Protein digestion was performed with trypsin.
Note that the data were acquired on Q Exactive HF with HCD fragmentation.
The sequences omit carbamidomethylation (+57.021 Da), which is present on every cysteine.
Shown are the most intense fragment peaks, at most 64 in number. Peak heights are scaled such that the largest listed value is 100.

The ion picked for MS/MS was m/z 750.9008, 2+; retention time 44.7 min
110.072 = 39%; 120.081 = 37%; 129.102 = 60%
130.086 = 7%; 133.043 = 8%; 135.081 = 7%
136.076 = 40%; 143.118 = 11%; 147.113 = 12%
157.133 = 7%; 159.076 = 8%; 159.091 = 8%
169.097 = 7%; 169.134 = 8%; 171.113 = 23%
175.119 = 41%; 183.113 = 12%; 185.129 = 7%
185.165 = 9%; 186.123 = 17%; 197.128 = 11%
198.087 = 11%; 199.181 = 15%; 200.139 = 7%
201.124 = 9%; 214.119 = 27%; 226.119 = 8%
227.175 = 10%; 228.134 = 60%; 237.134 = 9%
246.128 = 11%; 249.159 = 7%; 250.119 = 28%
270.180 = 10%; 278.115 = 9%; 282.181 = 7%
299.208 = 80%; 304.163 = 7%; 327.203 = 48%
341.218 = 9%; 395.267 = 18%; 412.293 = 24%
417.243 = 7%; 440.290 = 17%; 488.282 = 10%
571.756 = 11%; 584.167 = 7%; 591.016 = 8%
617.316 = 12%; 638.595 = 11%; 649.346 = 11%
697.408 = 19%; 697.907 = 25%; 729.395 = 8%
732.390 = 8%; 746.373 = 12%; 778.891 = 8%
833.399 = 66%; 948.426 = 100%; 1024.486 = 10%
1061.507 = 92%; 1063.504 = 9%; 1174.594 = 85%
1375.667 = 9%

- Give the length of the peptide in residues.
  14 residues in total.

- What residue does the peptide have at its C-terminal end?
  It is arginine (R).

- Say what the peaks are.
  - y1 +R, 175.119
- y2 +E, 304.163
- y3 +L, 417.243
- y4 +A, 488.282
- y6 +EE, 746.373
- y7 +S, 833.399
- y8 +D, 948.426
- y9 +L, 1061.507
- y10 +L, 1174.594
- b2 +LG, 171.113
- b3 +G, 228.134
- b4 +V, 327.203
- b5 +L, 440.290
- a2, 143.118
- a3, 200.139
- a4, 299.208
- a5, 412.293
- internal-AL-CO, 157.133
- internal-AL, 185.129
- internal-LL-CO, 199.181
- internal-GGV, 214.119
- internal-LL, 227.175
- internal-GVL, 270.180

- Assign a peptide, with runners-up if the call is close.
  LGGVLLDSEEALER (99%)